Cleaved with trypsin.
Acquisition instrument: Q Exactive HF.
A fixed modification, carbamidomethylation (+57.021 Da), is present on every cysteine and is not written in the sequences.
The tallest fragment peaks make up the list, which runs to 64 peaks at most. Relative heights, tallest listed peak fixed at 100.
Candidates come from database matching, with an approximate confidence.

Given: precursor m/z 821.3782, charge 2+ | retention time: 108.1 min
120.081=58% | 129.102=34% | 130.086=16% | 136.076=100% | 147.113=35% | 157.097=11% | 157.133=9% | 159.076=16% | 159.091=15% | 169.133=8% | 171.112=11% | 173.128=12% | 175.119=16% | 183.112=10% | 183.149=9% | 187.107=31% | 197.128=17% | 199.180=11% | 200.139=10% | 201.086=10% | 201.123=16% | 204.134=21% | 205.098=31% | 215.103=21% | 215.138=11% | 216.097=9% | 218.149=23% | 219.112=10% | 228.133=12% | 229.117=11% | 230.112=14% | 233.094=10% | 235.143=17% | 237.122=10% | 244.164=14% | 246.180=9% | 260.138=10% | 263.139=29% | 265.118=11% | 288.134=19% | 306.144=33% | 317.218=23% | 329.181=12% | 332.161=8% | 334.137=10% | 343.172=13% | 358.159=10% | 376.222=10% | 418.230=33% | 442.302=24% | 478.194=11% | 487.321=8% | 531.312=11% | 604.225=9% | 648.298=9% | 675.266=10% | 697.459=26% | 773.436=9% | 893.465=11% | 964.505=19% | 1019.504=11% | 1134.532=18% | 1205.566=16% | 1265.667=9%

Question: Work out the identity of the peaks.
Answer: y1 (147.113); y2 (218.149); y4 (418.230); y5 (531.312); y7 (773.436); y9 (1019.504); y10 (1134.532); y11 (1205.566); b2 (205.098); b3 (306.144); y1-18 (129.102); y1-17 (130.086); y2-18 (200.139); y2-17 (201.123); y3-18 (329.181); b3-18 (288.134); int. DEL (358.159); immonium F (120.081)

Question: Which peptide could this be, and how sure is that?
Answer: FGTMADMDELIAEAK
Match probability: 0.99
Also possible: none in contention

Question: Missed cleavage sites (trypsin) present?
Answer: Count: 0.

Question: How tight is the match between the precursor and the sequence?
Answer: m/z (calc) = 821.3786; error = -0.5 ppm.

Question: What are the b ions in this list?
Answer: b2 and b3.